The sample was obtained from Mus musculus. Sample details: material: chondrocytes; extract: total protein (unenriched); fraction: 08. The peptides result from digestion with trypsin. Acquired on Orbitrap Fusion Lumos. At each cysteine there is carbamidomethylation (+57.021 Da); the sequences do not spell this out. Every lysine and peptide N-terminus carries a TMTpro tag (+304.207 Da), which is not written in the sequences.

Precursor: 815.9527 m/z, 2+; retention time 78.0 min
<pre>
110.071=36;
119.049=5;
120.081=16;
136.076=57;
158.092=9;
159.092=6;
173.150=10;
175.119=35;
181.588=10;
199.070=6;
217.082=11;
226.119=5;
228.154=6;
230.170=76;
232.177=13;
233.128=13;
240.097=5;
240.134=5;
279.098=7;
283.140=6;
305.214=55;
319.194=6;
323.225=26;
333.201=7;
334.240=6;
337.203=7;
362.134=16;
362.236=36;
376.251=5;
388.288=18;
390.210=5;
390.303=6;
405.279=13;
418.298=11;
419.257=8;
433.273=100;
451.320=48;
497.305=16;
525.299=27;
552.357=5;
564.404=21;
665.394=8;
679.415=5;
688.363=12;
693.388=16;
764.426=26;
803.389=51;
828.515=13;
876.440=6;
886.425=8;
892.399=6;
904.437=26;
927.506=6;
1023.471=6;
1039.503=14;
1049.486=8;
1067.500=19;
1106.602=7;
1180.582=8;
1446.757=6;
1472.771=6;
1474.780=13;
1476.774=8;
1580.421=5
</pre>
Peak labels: y1 +K = 451.32, y2 +L = 564.40, y4 +TY = 828.52, y6 +YD = 1106.60, b1 +G = 362.24, b2 +Y = 525.30, b3 +Y = 688.36, b4 +D = 803.39, b5 +T = 904.44, b6 +Y = 1067.50, b7 +L = 1180.58, b5-H2O = 886.43, b6-H2O = 1049.49, a1 = 334.24, a2 = 497.31, a5 = 876.44, a6 = 1039.50, imm. Y = 136.08, intact tag = 305.21
Peptide matches:
  GYYDTYLK 99%
Modifications: only the fixed ones | Formula: C65[13C]14H117N11[15N]4O21 | Calculated monoisotopic mass: 1629.8900 Da | Explained intensity: 41% | Cleavages seen: 7 of 7 | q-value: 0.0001 | Neutral mass: 1629.891 Da | Order taken from the database: none